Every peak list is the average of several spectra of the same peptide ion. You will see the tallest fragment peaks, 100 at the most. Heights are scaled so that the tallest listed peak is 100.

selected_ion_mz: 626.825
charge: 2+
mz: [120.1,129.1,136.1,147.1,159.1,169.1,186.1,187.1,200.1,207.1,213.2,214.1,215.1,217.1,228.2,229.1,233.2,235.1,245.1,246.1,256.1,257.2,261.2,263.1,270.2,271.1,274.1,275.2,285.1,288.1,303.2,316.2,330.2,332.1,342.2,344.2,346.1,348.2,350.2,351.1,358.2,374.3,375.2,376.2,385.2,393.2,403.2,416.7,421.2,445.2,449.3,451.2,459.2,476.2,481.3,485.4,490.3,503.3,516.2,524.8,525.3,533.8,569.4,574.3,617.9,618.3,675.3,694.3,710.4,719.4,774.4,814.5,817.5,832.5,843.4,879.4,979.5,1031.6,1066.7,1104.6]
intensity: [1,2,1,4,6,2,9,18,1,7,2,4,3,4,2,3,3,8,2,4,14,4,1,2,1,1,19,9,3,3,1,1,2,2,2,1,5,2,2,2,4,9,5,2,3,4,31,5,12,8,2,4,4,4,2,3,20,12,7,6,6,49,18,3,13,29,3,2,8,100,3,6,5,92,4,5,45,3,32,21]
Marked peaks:
120.1 → immonium F
129.1 → y1-H2O
147.1 → y1
159.1 → a2
169.1 → b2-H2O
187.1 → b2
246.1 → a3
256.1 → b3-H2O
274.1 → b3
275.2 → y2
374.3 → y3
393.2 → a4
403.2 → b4-H2O
416.7 → y7 2+
421.2 → b4
485.4 → y4-H2O
490.3 → y8 2+
503.3 → y4
516.2 → b5-H2O
533.8 → y9 2+
569.4 → y10 2+
617.9 → parent-H2O 2+
618.3 → y5
719.4 → y6
814.5 → y7-H2O
832.5 → y7
879.4 → b8
979.5 → y8
1066.7 → y9
Candidate: DASFITDEVKK, confident, 99%
Formula: C55H89N13O20
Theoretical neutral mass: 1251.6347 Da
Intensity explained: 75%
Bonds covered: 10 of 10
From protein: Microsomal triglyceride transfer protein large subunit (Mttp, D4A1W8)
Location: 512-522
Organism: Rattus norvegicus

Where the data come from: Origin (species): Rattus norvegicus. The spectra were recorded with CID fragmentation. Fragments were measured at unit resolution, so match them within 0.5 m/z.